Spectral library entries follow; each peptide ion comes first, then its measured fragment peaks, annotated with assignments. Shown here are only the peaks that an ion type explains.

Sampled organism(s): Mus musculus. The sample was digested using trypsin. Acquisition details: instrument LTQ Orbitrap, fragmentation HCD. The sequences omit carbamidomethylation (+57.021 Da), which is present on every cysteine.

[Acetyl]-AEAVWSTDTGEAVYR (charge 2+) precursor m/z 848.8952
314.135 / 100 "b3+"
243.098 / 98 "b2+"
795.400 / 38 "y7+"
1285.590 / 32 "y11+ iso1"
1284.593 / 31 "y11+"
1098.511 / 28 "y10+"
175.119 / 20 "y1+"
413.203 / 18 "b4+"
338.183 / 13 "y2+"
1011.476 / 10 "y9+"
508.288 / 10 "y4+"
159.091 / 10 "immonium W"
114.054 / 9 "b1+"
694.355 / 9 "y6+"
286.140 / 8 "a3+"
136.075 / 6 "immonium Y"
321.154 / 6 "y2-NH3+"
437.254 / 5 "y3+"
599.284 / 4 "b5+"
ID confidence: firm

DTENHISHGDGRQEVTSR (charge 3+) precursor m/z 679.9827
664.820 / 100 "y12++"
466.749 / 97 "y8++"
721.360 / 52 "y13++"
621.305 / 24 "y11++"
110.071 / 21 "immonium H"
569.231 / 20 "a5+"
597.224 / 20 "b5+"
175.119 / 16 "y1+"
789.891 / 16 "y14++"
552.771 / 15 "y10++"
656.312 / 14 "y12-NH3++"
252.109 / 14 "internal NH"
846.909 / 13 "y15++"
1087.514 / 13 "y10-NH3+"
462.265 / 13 "y4+"
911.441 / 12 "y16++"
719.371 / 11 "y6+"
838.397 / 10 "y15-NH3++"
189.086 / 10 "a2+"
199.071 / 10 "b2-H2O+"
328.114 / 9 "b3-H2O+"
655.816 / 9 "y12-H2O++"
915.464 / 8 "y8-NH3+"
612.792 / 8 "y11-NH3++"
225.098 / 8 "internal SH"
712.353 / 7 "y13-H2O++"
932.497 / 7 "y8+"
217.081 / 7 "b2+"
902.927 / 7 "y16-NH3++"
591.306 / 6 "y5+"
363.197 / 6 "y3+"
641.637 / 6 "y17+++"
ID confidence: firm